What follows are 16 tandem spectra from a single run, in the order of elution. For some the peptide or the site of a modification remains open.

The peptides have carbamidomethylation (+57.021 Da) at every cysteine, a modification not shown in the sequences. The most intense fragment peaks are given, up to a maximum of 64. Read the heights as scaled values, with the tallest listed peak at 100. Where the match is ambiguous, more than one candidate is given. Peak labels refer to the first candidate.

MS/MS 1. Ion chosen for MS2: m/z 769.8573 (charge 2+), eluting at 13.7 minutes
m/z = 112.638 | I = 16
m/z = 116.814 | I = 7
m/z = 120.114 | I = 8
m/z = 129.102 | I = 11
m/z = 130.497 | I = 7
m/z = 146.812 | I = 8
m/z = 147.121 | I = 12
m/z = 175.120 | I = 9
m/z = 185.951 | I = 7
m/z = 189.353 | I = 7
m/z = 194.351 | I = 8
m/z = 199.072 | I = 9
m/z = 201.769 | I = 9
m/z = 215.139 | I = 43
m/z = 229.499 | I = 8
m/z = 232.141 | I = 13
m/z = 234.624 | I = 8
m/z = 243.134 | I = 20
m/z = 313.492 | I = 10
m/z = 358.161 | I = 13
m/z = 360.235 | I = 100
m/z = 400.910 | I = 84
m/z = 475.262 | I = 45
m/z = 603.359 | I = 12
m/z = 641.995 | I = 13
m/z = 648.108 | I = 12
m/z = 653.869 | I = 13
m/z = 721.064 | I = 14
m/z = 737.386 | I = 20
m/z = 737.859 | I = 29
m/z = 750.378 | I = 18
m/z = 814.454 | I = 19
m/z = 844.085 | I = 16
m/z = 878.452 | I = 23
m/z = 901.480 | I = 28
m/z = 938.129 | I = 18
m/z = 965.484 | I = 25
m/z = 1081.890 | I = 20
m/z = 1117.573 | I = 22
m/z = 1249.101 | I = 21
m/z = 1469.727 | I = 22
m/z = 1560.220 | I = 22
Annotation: nothing assigned
Suggested sequence: none found

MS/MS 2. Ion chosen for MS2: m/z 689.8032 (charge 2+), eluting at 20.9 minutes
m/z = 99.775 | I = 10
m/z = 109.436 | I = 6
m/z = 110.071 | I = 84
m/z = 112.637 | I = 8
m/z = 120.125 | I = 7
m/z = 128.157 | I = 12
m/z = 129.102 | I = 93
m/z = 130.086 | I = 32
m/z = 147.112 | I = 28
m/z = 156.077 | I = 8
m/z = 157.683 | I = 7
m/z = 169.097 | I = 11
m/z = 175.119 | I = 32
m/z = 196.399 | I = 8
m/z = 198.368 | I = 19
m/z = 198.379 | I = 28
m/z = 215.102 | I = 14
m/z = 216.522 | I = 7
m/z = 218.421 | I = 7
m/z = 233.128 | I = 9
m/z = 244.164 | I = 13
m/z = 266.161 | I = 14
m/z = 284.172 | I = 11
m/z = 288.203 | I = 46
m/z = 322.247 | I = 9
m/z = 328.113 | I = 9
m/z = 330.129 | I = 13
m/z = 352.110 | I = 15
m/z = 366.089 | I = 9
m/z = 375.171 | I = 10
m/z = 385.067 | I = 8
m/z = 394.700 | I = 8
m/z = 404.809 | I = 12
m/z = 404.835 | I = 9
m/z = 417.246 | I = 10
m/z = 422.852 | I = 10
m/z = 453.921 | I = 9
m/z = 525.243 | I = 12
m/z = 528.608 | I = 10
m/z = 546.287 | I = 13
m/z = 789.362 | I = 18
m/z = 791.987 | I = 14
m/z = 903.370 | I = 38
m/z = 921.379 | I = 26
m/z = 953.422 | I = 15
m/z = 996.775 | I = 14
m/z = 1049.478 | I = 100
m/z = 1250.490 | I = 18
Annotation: nothing assigned
Suggested sequence: no confident match

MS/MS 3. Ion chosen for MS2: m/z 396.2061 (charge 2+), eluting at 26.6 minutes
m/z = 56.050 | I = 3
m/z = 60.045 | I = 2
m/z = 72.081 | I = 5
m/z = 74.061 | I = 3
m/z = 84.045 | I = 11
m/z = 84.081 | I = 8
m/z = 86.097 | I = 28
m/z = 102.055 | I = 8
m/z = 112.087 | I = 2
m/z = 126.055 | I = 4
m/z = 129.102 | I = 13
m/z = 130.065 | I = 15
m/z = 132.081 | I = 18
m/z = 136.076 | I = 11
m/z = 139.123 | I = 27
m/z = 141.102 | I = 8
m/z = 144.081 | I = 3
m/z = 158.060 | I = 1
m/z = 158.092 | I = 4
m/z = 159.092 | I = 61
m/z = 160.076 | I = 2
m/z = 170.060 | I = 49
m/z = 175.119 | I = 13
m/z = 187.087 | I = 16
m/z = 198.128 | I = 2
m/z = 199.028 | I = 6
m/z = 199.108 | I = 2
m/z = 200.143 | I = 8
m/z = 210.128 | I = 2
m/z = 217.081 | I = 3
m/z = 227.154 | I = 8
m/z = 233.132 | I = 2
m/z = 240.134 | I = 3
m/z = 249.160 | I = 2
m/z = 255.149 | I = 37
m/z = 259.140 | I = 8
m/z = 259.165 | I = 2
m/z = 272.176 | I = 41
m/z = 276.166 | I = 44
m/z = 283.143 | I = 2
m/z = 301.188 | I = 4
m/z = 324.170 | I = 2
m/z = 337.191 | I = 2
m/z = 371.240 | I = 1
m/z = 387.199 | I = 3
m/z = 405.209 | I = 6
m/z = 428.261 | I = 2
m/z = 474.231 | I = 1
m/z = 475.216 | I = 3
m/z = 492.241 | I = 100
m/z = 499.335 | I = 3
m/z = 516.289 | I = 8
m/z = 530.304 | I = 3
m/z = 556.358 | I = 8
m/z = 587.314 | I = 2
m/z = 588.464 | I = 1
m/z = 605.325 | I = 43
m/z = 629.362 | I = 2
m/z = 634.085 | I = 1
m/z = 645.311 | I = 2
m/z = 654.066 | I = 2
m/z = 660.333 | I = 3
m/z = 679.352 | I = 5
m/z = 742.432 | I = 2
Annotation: nothing assigned
Suggested sequence: unassigned

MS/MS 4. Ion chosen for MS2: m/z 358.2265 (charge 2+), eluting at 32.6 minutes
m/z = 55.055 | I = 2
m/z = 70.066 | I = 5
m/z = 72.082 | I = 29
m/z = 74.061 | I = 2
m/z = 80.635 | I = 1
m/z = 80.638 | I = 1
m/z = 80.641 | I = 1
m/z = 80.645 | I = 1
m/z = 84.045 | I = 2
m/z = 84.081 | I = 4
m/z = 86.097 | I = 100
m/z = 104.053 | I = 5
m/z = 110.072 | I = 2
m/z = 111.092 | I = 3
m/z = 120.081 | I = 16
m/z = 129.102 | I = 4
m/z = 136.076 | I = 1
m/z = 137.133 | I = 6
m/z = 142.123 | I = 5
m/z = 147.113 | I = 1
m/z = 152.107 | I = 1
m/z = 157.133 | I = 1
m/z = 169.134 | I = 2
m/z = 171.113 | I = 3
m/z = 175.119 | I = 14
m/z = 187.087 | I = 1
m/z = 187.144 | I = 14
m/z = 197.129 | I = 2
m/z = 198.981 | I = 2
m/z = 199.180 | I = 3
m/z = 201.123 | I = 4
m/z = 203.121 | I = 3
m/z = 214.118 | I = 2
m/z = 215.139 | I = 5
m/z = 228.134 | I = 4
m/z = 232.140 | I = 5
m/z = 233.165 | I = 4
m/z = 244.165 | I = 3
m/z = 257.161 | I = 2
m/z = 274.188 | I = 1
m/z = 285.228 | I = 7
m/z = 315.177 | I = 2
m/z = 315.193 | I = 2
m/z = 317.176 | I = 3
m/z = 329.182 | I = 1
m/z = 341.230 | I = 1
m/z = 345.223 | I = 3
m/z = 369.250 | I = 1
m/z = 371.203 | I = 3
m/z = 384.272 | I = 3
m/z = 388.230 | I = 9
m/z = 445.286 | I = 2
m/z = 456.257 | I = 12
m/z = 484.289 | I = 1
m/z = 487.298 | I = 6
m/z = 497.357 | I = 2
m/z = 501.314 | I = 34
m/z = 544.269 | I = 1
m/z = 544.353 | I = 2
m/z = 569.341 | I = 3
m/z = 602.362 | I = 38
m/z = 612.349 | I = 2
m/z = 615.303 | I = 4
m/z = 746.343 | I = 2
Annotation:
ion	m/z
y1 +R	175.119
y2 +V	274.188
y6	602.362
b2 +IG	171.113
b4 +SA	329.182
y2-17	257.161
imm. V	72.082
imm. L/I	86.097
Suggested sequence: IGSALVR
Certainty: low
Next best: SLGAIVR, very low
More than one peptide fits the precursor and some of the fragments.
Probably mixed in: VGGIMATMHR, charge 3, m/z 358.18; its peaks: b3 214.118, y4 544.269, y5 615.303, y6 746.343

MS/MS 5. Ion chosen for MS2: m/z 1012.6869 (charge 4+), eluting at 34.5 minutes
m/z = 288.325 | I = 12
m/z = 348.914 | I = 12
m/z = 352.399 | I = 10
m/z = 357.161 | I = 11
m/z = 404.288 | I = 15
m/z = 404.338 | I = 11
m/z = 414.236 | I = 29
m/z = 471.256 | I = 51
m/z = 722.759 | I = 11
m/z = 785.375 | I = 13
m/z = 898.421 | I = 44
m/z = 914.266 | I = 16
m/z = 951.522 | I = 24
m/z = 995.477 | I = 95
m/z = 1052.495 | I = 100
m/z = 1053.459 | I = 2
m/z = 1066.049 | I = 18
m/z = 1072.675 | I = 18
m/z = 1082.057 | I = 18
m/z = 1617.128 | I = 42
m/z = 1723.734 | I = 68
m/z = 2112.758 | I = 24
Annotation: nothing assigned
Suggested sequence: none found

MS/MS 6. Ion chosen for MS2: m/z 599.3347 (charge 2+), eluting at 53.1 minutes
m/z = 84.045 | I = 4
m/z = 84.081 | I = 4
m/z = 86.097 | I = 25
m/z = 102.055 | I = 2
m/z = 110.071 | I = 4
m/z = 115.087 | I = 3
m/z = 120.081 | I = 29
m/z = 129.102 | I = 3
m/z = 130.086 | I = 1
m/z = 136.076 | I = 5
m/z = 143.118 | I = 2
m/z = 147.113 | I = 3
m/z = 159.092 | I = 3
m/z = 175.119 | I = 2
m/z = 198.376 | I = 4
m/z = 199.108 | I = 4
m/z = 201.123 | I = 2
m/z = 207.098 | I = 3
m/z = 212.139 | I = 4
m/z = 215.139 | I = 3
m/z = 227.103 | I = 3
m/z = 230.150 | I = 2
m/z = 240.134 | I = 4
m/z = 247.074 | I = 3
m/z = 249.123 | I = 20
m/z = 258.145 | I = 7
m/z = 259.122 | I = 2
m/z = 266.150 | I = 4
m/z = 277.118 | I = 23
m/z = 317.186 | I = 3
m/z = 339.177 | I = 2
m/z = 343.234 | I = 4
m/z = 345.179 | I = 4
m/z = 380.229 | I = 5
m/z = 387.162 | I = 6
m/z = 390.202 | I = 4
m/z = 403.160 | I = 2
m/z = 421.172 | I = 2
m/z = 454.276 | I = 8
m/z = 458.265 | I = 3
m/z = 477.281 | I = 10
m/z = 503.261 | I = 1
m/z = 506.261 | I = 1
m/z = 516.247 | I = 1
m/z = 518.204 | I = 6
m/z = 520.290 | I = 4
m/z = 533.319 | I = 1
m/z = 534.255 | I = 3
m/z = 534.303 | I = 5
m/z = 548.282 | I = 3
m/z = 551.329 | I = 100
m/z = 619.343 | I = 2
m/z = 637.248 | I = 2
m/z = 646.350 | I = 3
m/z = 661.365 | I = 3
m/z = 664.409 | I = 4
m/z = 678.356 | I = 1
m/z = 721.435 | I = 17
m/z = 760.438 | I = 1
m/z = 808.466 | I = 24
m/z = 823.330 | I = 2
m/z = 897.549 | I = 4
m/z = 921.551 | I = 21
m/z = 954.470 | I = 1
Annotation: nothing assigned
Suggested sequence: unknown

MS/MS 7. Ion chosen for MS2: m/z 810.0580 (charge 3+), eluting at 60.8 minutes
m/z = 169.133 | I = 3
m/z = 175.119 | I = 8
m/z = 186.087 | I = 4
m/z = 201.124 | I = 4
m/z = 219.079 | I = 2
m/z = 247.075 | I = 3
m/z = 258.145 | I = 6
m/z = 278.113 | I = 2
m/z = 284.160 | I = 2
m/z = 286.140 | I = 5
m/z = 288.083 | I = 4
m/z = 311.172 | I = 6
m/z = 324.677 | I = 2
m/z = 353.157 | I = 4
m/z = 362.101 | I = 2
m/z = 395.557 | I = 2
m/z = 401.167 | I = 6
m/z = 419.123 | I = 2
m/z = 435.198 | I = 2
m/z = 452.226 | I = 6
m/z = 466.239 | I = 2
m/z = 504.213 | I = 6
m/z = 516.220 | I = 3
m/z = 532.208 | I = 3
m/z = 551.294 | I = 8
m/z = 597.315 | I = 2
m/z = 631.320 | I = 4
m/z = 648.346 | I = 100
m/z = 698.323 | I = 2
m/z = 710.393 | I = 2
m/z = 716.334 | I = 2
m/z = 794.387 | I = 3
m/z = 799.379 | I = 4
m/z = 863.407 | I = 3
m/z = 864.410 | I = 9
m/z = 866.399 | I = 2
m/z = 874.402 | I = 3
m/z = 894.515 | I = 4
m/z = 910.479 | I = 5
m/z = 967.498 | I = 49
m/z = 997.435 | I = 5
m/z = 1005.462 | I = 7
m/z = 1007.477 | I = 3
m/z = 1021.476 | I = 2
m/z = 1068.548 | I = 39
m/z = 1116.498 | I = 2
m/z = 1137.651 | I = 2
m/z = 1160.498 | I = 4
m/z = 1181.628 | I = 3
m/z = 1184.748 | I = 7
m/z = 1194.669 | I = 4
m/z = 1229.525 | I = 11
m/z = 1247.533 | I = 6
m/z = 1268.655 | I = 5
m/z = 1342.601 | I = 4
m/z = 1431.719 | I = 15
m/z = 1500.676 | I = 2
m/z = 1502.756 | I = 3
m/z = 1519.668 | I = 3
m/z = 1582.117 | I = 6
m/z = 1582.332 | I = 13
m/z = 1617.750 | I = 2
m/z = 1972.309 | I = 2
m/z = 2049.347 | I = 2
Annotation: nothing assigned
Suggested sequence: unknown

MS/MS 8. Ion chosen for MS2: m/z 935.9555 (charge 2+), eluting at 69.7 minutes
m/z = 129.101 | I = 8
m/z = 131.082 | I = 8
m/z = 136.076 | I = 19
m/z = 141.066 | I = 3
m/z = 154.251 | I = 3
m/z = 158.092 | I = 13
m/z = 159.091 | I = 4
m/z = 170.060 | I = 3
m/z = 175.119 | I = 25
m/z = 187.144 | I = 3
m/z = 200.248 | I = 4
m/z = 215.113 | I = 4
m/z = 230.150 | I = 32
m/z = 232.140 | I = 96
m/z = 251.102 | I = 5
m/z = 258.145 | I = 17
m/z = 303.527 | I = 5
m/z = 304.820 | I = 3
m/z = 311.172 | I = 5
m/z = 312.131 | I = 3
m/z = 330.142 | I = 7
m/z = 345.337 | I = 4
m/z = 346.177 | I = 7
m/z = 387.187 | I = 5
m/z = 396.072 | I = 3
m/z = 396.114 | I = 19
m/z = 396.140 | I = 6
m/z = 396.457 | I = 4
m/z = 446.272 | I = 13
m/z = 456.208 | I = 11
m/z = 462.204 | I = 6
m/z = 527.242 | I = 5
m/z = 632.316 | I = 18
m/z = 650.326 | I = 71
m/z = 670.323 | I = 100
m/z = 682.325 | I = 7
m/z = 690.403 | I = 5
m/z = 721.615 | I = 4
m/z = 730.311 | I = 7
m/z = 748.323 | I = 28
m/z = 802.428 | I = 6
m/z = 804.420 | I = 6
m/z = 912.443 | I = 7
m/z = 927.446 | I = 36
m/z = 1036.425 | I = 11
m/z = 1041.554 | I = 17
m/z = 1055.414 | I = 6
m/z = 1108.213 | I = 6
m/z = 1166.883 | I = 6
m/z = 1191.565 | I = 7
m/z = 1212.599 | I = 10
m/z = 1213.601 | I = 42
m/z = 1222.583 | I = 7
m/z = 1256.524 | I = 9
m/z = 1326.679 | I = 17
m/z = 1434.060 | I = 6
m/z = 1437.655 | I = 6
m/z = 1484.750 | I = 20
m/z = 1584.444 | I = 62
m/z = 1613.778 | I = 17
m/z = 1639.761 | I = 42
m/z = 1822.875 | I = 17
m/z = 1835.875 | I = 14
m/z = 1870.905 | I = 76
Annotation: nothing assigned
Suggested sequence: unknown

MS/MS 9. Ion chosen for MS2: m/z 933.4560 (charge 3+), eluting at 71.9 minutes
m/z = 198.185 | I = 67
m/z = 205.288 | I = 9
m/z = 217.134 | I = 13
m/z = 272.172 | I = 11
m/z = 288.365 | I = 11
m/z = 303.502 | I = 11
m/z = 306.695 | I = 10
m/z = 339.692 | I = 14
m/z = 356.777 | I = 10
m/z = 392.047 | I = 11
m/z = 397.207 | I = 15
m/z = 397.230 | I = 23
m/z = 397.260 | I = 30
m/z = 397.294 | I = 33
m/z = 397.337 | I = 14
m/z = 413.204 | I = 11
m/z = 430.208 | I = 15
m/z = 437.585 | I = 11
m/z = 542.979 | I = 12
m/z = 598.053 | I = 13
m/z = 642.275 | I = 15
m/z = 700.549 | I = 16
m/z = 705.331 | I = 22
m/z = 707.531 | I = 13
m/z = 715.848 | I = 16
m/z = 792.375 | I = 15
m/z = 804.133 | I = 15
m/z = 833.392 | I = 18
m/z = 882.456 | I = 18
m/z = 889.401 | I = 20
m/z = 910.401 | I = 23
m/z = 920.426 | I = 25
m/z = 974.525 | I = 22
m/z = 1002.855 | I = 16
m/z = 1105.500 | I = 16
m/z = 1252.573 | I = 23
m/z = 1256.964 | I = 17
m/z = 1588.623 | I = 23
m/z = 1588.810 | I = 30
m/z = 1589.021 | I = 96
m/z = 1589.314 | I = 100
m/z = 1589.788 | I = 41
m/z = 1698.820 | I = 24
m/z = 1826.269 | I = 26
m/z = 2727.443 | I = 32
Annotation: nothing assigned
Suggested sequence: no confident match

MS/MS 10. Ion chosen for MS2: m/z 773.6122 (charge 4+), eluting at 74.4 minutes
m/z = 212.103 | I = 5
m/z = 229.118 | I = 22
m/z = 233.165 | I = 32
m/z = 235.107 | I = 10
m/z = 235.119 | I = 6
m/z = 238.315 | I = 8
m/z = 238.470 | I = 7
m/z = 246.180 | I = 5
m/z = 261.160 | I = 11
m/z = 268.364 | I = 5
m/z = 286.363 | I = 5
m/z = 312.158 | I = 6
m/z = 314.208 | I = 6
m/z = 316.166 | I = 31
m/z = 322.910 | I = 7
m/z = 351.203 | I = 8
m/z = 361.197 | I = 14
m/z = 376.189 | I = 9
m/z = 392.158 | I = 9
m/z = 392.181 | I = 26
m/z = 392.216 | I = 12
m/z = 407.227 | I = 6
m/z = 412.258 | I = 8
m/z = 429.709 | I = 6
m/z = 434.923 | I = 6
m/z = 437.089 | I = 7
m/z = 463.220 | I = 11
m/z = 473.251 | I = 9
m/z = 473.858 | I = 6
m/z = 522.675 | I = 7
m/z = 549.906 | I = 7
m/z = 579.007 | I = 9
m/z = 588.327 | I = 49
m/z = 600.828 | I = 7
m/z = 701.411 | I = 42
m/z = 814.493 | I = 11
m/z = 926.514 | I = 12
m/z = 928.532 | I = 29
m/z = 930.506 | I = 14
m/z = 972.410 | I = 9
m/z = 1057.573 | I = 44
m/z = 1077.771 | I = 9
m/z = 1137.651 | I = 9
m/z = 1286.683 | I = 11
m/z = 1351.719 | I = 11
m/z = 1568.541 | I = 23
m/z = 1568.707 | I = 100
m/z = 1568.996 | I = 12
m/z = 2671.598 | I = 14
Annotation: nothing assigned
Suggested sequence: unknown

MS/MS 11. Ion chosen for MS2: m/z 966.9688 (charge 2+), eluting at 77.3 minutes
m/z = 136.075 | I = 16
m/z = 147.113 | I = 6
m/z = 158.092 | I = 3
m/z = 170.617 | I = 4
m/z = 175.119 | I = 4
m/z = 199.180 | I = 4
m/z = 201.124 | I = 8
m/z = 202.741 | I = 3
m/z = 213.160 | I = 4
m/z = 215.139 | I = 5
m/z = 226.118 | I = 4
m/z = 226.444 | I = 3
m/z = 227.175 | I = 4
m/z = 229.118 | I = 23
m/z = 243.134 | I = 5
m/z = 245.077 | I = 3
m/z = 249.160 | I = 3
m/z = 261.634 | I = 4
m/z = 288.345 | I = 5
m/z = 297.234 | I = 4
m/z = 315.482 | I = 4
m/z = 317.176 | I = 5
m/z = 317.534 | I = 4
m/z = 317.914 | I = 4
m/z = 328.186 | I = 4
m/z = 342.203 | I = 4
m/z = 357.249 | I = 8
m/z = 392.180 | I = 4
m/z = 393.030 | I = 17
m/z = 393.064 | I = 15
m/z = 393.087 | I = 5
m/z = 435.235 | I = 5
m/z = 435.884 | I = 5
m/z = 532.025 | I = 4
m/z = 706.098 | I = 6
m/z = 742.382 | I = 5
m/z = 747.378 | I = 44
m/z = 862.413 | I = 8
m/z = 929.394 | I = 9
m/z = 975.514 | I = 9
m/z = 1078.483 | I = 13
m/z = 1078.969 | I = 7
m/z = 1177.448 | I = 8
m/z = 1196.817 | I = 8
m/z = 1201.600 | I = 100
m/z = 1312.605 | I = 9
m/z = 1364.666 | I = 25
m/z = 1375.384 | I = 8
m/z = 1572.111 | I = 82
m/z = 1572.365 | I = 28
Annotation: nothing assigned
Suggested sequence: none found

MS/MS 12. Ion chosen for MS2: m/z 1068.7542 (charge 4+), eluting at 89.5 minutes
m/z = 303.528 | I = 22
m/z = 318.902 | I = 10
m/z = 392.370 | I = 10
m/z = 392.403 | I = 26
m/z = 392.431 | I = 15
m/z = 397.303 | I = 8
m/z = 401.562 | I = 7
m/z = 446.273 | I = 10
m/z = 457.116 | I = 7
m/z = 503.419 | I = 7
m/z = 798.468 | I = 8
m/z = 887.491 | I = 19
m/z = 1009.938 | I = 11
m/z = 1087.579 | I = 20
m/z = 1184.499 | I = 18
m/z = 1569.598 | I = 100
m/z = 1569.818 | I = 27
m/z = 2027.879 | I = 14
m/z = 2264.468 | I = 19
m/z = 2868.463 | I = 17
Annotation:
ion	m/z
y4	446.273
y8	887.491
y10 +AE	1087.579
b9	1184.499
Suggested sequence: YMHEFTEFVPNSDMDPNILDAYINQSLAEAQEITVAR
Certainty: low

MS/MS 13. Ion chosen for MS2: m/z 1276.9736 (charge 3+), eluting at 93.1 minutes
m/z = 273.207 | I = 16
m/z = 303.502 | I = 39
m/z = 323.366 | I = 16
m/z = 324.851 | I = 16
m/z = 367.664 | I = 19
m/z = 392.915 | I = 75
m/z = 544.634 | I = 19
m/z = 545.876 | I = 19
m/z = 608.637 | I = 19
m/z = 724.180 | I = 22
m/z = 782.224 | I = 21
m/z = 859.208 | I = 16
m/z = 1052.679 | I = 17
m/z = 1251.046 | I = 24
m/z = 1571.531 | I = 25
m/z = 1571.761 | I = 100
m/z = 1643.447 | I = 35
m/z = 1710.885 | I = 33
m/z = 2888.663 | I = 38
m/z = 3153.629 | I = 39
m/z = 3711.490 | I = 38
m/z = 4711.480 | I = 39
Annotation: nothing assigned
Suggested sequence: not identified

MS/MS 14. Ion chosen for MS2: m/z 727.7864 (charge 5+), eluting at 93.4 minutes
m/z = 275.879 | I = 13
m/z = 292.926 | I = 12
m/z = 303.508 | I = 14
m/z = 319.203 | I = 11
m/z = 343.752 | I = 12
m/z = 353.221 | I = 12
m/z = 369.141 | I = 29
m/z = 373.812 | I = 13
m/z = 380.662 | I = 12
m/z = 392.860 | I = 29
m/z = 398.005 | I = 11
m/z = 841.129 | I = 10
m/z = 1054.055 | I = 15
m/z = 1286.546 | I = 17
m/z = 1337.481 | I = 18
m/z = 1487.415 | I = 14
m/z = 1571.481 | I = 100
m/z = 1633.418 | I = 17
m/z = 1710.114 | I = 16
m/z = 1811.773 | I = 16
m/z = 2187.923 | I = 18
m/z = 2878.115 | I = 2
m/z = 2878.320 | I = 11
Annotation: nothing assigned
Suggested sequence: unknown

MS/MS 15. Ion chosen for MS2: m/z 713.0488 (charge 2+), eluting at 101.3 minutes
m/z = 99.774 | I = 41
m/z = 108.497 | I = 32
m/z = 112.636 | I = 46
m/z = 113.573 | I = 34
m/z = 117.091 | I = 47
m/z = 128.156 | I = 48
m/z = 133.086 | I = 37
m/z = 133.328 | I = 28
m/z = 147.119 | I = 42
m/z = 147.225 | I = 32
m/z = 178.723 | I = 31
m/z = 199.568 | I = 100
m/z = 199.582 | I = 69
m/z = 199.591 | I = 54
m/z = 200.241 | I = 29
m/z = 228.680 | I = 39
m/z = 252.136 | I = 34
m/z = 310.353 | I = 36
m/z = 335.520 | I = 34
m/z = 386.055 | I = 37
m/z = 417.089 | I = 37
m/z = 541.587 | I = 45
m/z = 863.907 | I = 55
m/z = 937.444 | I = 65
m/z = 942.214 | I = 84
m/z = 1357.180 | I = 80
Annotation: nothing assigned
Suggested sequence: unknown

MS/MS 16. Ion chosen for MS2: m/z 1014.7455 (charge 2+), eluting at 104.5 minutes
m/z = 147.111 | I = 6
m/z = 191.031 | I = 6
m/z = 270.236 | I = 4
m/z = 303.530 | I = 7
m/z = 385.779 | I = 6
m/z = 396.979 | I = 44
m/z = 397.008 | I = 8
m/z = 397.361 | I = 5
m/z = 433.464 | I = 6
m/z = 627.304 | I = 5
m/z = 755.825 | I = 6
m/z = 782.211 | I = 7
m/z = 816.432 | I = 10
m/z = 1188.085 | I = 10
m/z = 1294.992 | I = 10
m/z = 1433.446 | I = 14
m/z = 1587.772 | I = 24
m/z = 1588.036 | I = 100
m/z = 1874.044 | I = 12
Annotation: nothing assigned
Suggested sequence: none found

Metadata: Taxonomy: Schistosoma mansoni. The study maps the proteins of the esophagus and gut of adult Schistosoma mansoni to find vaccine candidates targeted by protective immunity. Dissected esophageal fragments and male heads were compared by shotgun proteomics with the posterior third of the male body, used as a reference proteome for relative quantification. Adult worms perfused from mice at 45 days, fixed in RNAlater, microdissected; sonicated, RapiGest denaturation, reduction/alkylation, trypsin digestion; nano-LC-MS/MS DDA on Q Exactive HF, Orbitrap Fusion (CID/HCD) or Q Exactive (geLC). The sample: material: esophageal fragment; time: adult, 45 days after mouse infection. Cleavage enzyme: trypsin.